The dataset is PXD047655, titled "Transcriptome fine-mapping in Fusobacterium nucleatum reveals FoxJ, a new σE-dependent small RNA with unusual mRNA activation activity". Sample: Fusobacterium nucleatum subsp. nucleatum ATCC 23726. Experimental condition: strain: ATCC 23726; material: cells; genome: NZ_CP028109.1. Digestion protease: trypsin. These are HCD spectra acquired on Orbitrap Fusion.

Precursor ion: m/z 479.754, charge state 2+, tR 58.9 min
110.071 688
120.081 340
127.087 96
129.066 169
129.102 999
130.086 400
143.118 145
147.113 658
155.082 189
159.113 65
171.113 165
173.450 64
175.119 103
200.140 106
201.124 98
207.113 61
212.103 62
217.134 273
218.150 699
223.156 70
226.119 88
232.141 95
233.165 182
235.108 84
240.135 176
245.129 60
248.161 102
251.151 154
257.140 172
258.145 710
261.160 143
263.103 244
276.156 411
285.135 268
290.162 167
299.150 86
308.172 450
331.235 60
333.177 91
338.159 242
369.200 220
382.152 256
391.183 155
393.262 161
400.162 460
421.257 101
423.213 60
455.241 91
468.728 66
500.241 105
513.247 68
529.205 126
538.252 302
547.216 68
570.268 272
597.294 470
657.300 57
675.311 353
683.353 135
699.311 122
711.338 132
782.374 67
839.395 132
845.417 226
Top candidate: IGLHFDEK (confident)
Modifications: none
Molecular formula: C44H67N11O13
Intensity explained: 56%
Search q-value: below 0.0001
Protein: Polysaccharide deacetylase (HMPREF0397_1955, D5RFH0)
Protein positions: 83-90
Residues the ladder does not order: none
Ion assignments: 110.071 [Imm-H] | 120.081 [Imm-F] | 129.102 [y1-H2O+] | 130.086 [y1-NH3+] | 143.118 [a2+] | 147.113 [y1+] | 171.113 [b2+] | 258.145 [y2-H2O+] | 276.156 [y2+] | 308.172 [internal-GLH] | 333.177 [b6-H2O++] | 338.159 [y5++] | 391.183 [y3+] | 393.262 [a4+] | 400.162 [internal-HFD] | 421.257 [b4+] | 423.213 [y7++] | 455.241 [internal-GLHF] | 513.247 [internal-LHFD] | 529.205 [internal-HFDE] | 538.252 [y4+] | 657.300 [y5-H2O+] | 675.311 [y5+] | 683.353 [b6+] | 845.417 [y7+]